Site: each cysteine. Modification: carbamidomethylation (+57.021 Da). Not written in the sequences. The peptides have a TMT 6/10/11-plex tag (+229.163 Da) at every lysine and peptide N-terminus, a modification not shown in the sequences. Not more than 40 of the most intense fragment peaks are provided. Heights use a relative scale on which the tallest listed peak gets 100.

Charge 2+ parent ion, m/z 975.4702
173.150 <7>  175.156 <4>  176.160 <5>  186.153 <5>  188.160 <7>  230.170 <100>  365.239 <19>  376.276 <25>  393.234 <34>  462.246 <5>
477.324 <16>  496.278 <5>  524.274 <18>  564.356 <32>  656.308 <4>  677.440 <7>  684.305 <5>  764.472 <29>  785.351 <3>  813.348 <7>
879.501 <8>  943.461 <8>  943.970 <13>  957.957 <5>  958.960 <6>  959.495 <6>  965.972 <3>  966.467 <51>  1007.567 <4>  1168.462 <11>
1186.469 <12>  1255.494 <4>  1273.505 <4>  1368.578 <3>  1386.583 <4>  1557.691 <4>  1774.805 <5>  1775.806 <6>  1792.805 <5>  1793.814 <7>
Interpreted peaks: {"376.276": "y1 +K", "477.324": "y2 +T", "564.356": "y3 +S", "677.440": "y4 +I", "764.472": "y5 +S", "879.501": "y6 +D", "1007.567": "y7 +Q", "393.234": "b1 +Y", "1186.469": "b7", "1273.505": "b8 +S", "1386.583": "b9 +I", "1168.462": "b7-H2O", "1255.494": "b8-H2O", "1368.578": "b9-H2O", "365.239": "a1", "966.467": "p-H2O^2+", "230.170": "tag ion"}
Top hit: YM[+15.9949]CENQDSISTK (0.99)
Mods: oxidation on M2
Chemical formula: C75[13C]8H134N18[15N]2O29S2
Monoisotopic mass: 1948.9276 Da
Precursor error: -0.9 ppm
Share of listed intensity explained: 72%
Backbone bonds with an ion: 8 of 11
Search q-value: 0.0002
Protein: Albumin (ALB, P49822)
Position in protein: 287-298
Organism: Canis lupus
Neutral mass: 1948.926 Da
Order not shown by the fragments: M2-N5

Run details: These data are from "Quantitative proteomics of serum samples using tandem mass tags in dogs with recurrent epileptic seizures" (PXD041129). In terms of species, the sample is from Canis lupus. The sample: material: serum. The sample was digested using trypsin. MS used: Q Exactive.